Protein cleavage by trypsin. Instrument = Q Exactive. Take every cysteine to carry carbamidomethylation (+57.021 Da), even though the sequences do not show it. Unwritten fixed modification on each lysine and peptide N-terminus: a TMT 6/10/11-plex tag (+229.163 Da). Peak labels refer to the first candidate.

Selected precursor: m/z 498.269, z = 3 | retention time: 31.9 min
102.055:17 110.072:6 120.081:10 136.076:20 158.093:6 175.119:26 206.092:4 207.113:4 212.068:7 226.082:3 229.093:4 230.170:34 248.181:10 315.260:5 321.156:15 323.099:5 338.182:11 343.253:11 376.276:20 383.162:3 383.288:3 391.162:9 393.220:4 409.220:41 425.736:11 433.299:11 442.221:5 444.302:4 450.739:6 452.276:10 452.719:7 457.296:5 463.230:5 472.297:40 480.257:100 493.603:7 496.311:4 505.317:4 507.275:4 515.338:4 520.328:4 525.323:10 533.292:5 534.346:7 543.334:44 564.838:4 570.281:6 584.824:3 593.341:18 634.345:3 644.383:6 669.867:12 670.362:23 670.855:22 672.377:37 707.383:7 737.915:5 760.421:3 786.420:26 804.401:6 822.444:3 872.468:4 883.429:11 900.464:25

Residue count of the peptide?
It has 11 residues.

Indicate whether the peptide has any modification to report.
No, none to report.

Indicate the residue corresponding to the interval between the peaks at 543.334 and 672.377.
The difference is 129.043, which corresponds to glutamate (E), residue mass 129.043.

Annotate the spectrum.
ion	m/z
y1 +R	175.119
y2 +Y	338.182
y3 +A	409.220
y4 +A	480.257
y5 +L	593.341
y6 +N	707.383
b1 +L	343.253
b2 +E	472.297
b3 +A	543.334
b4 +E	672.377
b5 +N	786.420
b6 +N	900.464
y1-NH3	158.093
y2-NH3	321.156
y4-NH3	463.230
y7-NH3	804.401
b3-H2O	525.323
b6-NH3	883.429
a1	315.260
a2	444.302
a3	515.338
a4	644.383
a6	872.468
internal NN	229.093
imm. E	102.055
imm. Y	136.076
tag ion	230.170

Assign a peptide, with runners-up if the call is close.
LEAENNLAAYR, confident

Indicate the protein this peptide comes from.
Glial fibrillary acidic protein (Gfap, P03995), residues 160 to 170.